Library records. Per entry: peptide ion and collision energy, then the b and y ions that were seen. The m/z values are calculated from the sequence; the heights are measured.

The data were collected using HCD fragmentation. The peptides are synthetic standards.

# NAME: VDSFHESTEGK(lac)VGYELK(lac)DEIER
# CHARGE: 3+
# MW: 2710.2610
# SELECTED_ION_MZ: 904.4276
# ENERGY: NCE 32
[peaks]
175.119|655 y1
209.126|11 y3(2+)
215.103|102 b2
304.162|379 y2
331.161|62 y5(2+)
358.156|73 b6(2+)
417.246|279 y3
431.219|112 y6(2+)
449.203|108 b4
452.196|11 b8(2+)
487.761|188 y7(2+)
546.288|338 y4
552.283|47 y8(2+)
586.262|119 b5
645.286|320 b11(2+)
661.315|999 y5
662.325|490 y10(2+)
694.820|25 b12(2+)
711.859|21 y11(2+)
715.305|301 b6
723.331|135 b13(2+)
802.337|112 b7
804.862|65 b14(2+)
811.917|12 y12(2+)
840.428|27 y13(2+)
861.431|998 y6
869.384|86 b15(2+)
903.384|149 b8
925.926|12 b16(2+)
974.515|803 y7
998.989|22 y16(2+)
1032.427|161 b9
1063.510|19 y17(2+)
1083.497|53 b18(2+)
1089.448|158 b10
1103.558|653 y8
1132.040|9 y18(2+)
1204.561|19 b20(2+)
1249.090|22 y20(2+)
1266.621|234 y9
1289.564|529 b11
1323.643|823 y10
1388.633|167 b12
1422.711|298 y11
1445.654|198 b13
1608.718|35 b14
1622.827|7 y12
1737.760|27 b15
1850.844|5 b16

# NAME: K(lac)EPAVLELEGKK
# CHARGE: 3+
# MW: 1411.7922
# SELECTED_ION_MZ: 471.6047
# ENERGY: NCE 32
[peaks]
147.113|999 y1
275.208|33 y2
287.682|58 y5(2+)
330.166|487 b2
332.229|238 y3
352.203|78 y6(2+)
408.745|179 y7(2+)
420.229|38 b7(2+)
458.279|164 y8(2+)
461.272|209 y4
493.798|3 y9(2+)
498.256|282 b4
542.324|491 y10(2+)
574.356|460 y5
597.324|416 b5
633.851|34 b11(2+)
703.398|567 y6
710.408|121 b6
816.483|314 y7
839.451|103 b7
915.551|98 y8
952.535|4 b8
986.588|75 y9

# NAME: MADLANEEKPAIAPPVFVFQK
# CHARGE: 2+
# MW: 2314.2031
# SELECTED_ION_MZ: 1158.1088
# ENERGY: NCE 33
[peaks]
147.113|58 y1
275.171|32 y2
422.240|110 y3
521.308|42 y4
668.377|121 y5
864.498|52 y7
961.551|999 y8
1032.588|331 y9
1313.762|549 y12

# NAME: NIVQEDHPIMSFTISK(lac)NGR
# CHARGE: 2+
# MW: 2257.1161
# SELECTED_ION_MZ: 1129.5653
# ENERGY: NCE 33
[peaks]
175.119|107 y1
228.134|369 b2
232.140|41 y2
327.203|110 b3
346.183|48 y3
546.299|54 y4
633.331|88 y5
699.331|49 b6
780.404|67 y13(2+)
836.390|191 b7
847.463|55 y7
966.468|56 y16(2+)
994.532|47 y8
1016.002|122 y17(2+)
1081.564|149 y9
1212.604|151 y10
1325.688|130 y11
1422.741|999 y12
1559.800|92 y13

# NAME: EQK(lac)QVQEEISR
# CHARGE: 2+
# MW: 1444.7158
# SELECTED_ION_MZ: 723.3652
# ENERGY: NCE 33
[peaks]
175.119|177 y1
258.108|123 b2
262.151|272 y2
375.235|213 y3
458.225|109 b3
504.278|287 y4
594.815|46 y9(2+)
633.320|353 y5
685.352|25 b5
761.379|983 y6
860.447|999 y7
988.506|752 y8
1188.622|486 y9

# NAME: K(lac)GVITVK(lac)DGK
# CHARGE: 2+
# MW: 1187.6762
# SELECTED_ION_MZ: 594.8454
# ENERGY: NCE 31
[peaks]
147.113|99 y1
204.134|319 y2
258.145|446 b2
319.161|521 y3
357.213|999 b3
416.742|11 y7(2+)
466.277|5 y8(2+)
470.297|70 b4
519.277|263 y4
571.345|29 b5
618.346|99 y5
670.413|27 b6
719.393|438 y6
832.477|421 y7
870.529|7 b7
931.546|150 y8
985.556|8 b8
988.567|252 y9
1042.578|3 b9

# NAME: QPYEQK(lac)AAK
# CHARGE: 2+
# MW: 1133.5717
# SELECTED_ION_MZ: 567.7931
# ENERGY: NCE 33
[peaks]
147.113|804 y1
218.150|774 y2
226.119|91 b2
289.187|589 y3
489.303|546 y4
503.764|109 y8(2+)
617.362|579 y5
746.404|638 y6
909.468|999 y7
988.473|107 b8

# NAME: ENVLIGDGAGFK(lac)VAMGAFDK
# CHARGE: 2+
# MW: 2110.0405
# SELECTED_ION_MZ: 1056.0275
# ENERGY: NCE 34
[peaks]
147.113|202 y1
244.093|917 b2
262.140|134 y2
343.161|999 b3
409.208|156 y3
456.245|229 b4
480.245|93 y4
537.267|280 y5
668.307|178 y6
739.344|389 y7
816.409|204 b16(2+)
838.413|147 y8
1038.529|76 y9
1185.597|50 y10
1242.619|97 y11
1542.726|124 y15

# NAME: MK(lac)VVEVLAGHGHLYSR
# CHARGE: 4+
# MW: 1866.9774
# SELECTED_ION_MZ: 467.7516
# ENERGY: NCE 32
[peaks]
175.119|115 y1
262.151|82 y2
265.654|3 b4(2+)
269.653|14 y4(2+)
290.484|47 y7(3+)
309.491|18 y8(3+)
330.175|15 b5(2+)
332.164|285 b2
333.170|140 y9(3+)
338.182|25 y5(2+)
366.693|56 y6(2+)
370.865|67 y10(3+)
379.709|2 b6(2+)
403.888|22 y11(3+)
425.214|119 y3
431.232|320 b3
435.222|313 y7(2+)
436.252|13 b7(2+)
463.733|383 y8(2+)
479.925|13 y13(3+)
499.252|999 y9(2+)
530.301|300 b4
536.285|3 b14(3+)
538.298|156 y4
555.794|550 y10(2+)
579.653|6 y15(3+)
597.321|15 b11(2+)
605.328|146 y11(2+)
659.343|305 b5
669.849|56 y12(2+)
675.357|136 y5
719.383|33 y13(2+)
732.379|323 y6
758.412|143 b6
768.918|12 y14(2+)
869.438|25 y7
871.496|8 b7
926.459|47 y8
997.496|31 y9
999.554|1 b9
1110.580|1 y10
1209.649|1 y11

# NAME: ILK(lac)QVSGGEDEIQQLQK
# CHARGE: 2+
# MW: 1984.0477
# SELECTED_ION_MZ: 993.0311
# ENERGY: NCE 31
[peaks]
147.113|305 y1
227.175|172 b2
275.171|209 y2
388.255|180 y3
427.292|891 b3
428.250|508 b8(2+)
516.314|404 y4
555.350|345 b4
644.373|311 y5
654.419|199 b5
666.326|36 y12(2+)
671.348|33 b12(2+)
735.378|32 b13(2+)
741.451|32 b6
757.457|125 y6
799.407|28 b14(2+)
879.947|29 y15(2+)
886.499|75 y7
919.978|30 b16(2+)
1001.526|153 y8
1130.569|121 y9
1187.590|271 y10
1228.606|112 b11
1244.612|556 y11
1331.644|999 y12
1430.712|347 y13
1558.771|99 y14
1871.971|16 y16

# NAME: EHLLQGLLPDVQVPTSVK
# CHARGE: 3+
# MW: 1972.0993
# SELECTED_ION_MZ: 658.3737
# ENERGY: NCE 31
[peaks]
147.113|247 y1
267.109|30 b2
396.224|132 b7(2+)
434.261|51 y4
531.314|230 y5
630.382|265 y6
678.357|538 b6
758.441|400 y7
791.441|999 b7
857.509|111 y8
904.525|135 b8
972.536|251 y9
1069.589|540 y10